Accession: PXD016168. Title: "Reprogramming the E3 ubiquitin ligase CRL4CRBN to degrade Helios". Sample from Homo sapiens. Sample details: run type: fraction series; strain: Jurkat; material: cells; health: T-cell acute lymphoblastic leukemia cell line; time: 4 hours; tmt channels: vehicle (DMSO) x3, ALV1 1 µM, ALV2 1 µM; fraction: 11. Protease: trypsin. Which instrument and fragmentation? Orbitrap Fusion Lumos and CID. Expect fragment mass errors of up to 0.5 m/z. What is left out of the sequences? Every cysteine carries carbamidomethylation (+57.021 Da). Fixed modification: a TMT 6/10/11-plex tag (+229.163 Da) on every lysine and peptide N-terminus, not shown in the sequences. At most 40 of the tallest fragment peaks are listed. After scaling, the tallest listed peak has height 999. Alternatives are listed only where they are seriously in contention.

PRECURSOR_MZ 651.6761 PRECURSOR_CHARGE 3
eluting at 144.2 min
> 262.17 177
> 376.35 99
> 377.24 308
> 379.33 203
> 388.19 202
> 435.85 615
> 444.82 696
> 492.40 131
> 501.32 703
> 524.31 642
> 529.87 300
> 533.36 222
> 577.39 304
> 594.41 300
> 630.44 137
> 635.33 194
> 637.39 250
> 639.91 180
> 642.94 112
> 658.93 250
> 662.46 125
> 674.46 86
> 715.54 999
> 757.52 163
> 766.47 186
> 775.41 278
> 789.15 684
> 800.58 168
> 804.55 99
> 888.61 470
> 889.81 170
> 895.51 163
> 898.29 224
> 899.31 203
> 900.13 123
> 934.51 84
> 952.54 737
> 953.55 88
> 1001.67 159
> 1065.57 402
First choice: SATANTILGEEIFDSR (prob. 99%)
Formula: C81[13C]4H138N21[15N]O30
Precursor error: +0.6 ppm
Matched intensity: 75%
Cleavages seen: 11 of 15
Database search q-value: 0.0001
Protein's organism: Homo sapiens
Observed mass: 1952.006 Da
Order not shown by the fragments: S1-A2, T3-N5, S15-R16
Fragment assignments: b12^2 (715.54) | y8 (952.54) | b8^2 (501.32) | b7^2 (444.82) | b13^2 (789.15) | y4 (524.31) | b7 (888.61) | y9 (1065.57) | y3 (377.24) | b10^2 (594.41) | b9^2 (529.87) | b6 (775.41) | y5 (637.39) | b11^2 (658.93) | y9^2 (533.36) | b2 (388.19) | y6 (766.47) | y2 (262.17) | b6-H2O (757.52) | y7 (895.51) | b8 (1001.67) | b8-H2O^2 (492.40) | y8 iso1 (953.55) | b5 (674.46) | y8-H2O (934.51)